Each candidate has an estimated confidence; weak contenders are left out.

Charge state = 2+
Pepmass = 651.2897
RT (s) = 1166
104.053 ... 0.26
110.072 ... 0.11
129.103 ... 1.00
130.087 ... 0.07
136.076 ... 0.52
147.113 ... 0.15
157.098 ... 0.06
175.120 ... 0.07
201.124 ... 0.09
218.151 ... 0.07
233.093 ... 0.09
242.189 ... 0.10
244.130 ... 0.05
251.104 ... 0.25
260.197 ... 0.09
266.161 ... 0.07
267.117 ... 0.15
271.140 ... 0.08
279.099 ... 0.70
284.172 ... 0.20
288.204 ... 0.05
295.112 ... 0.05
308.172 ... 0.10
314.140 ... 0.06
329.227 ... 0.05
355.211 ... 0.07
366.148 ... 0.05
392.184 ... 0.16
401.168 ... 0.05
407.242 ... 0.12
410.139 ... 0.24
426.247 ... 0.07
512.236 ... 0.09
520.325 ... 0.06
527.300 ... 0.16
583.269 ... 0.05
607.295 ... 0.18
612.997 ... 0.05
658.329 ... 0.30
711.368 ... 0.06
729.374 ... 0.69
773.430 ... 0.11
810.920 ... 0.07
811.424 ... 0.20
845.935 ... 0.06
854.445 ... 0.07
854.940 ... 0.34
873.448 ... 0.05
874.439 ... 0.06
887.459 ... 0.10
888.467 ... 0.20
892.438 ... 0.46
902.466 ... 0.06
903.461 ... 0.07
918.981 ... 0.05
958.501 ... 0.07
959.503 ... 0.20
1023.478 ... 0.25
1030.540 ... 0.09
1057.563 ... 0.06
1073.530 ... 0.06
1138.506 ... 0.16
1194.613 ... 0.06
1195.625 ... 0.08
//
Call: YDMYAMTAAHK (0.99)
Modifications: none | Monoisotopic mass: 1300.5580 Da | Error: +5.2 ppm | Backbone bonds with an ion: 9 of 10 | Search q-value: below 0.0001 | From protein: Probable endolytic peptidoglycan transglycosylase RlpA (rlpA, Q72F18) | Residues: 87-97 | Species: Nitratidesulfovibrio vulgaris | Observed mass: 1300.565 Da | Residues whose order the peaks leave open: A5-M6
Peak identities: 104.05 (Imm-M); 110.07 (Imm-H); 129.10 (y1-H2O); 130.09 (y1-NH3); 136.08 (Imm-Y); 147.11 (y1); 244.13 (TAA internal); 251.10 (a2); 266.16 (y2-H2O); 267.12 (MY-CO internal); 279.10 (b2); 284.17 (y2); 295.11 (MY internal); 355.21 (y3); 366.15 (MYA internal); 410.14 (b3); 426.25 (y4); 527.30 (y5); 711.37 (y7-H2O); 729.37 (y7); 892.44 (y8); 1023.48 (y9); 1138.51 (y10)

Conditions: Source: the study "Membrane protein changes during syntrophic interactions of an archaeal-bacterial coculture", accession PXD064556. Species in the dataset: Nitratidesulfovibrio vulgaris str. Hildenborough and Methanococcus maripaludis S2. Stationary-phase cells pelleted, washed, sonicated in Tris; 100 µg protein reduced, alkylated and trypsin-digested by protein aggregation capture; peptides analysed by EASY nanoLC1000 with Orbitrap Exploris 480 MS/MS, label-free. Sample conditions: material: whole cells; medium: CCMA medium, anaerobic, 37 °C; time: stationary phase. Proteolytic enzyme: trypsin. How were the spectra acquired? On Orbitrap Exploris 480, using HCD.